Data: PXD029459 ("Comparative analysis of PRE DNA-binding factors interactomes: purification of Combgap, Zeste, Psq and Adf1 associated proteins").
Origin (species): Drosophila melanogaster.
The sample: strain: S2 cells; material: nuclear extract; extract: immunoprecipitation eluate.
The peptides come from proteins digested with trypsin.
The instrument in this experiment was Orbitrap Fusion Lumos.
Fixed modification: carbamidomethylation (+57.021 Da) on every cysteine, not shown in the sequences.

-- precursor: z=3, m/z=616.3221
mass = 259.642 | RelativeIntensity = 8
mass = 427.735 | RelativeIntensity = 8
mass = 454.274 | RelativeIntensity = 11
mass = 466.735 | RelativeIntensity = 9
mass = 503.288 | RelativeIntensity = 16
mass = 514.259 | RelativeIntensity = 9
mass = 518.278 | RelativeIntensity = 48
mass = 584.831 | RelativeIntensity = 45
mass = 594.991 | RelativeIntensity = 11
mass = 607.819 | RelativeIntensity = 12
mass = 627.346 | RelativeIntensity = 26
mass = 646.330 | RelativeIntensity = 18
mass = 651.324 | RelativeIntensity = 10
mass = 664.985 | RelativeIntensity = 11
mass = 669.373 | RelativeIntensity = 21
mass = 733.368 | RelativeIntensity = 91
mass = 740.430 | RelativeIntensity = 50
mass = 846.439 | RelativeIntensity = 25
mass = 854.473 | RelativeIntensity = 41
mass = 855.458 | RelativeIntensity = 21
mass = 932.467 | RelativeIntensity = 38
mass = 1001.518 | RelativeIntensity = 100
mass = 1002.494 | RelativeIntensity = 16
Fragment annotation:
1001.518 → b8
733.368 → y6
740.430 → b6
518.278 → y4
854.473 → b7
627.346 → b5
846.439 → y7
646.330 → y5
594.991 → parent-64(3+)
454.274 → y4-64
514.259 → b4
427.735 → b7(2+)
259.642 → y4(2+)
Plausible peptides: {"LREDLINM[Oxidation]LSQPM[Oxidation]VR": 0.99}
Modifications: oxidation on M8 and oxidation on M13
Intensity explained: 69%
Backbone bonds with an ion: 8 of 14
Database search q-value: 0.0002
Protein's organism: Drosophila melanogaster
Stretches of unproven order: L1-D4, P12-R15